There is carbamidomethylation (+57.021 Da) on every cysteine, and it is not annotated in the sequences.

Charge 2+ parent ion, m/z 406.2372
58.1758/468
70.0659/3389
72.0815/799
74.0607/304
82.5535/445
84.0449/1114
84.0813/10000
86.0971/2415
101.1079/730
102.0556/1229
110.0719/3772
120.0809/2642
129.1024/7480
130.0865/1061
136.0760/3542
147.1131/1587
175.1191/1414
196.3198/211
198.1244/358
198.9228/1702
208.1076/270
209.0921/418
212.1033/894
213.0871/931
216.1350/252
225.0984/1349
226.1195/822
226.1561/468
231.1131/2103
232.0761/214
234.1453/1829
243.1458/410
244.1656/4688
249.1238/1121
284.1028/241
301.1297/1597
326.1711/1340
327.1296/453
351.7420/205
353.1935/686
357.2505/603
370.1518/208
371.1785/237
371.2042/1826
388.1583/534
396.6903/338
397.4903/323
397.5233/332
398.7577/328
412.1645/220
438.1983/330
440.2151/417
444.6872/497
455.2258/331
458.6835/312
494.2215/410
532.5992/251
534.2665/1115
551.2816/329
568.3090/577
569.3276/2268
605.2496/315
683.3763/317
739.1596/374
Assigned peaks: 84.0813 [imm(K-NH3)] | 129.1024 [y1-H2O] | 244.1656 [y2] | 70.0659 [imm(P)] | 86.0971 [imm(L/I)] | 569.3276 [y5] | 147.1131 [y1] | 326.1711 [internal-PDI] | 130.0865 [y1-NH3] | 226.1195 [b2-NH3] | 101.1079 [a1] | 357.2505 [y3] | 568.3090 [b5] | 226.1561 [y2-H2O] | 327.1296 [internal-NPD] | 440.2151 [internal-NPDI] | 243.1458 [b2] | 455.2258 [b4] | 438.1983 [b4-NH3] | 551.2816 [b5-NH3] | 683.3763 [y6]
ID: KNPDIPK (near certain)
Mods: none; Elemental formula: C36H62N10O11; Calculated monoisotopic mass: 810.4600 Da; Mass error: -0.1 ppm; Matched intensity: 51%; Cleavages seen: 5 of 6; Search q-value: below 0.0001; Residues the ladder does not order: P3-D4

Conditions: The sample: organism: Treponema phagedenis; material: cell pellet. Protein digestion was performed with trypsin. The experiment used Q Exactive as its mass spectrometer.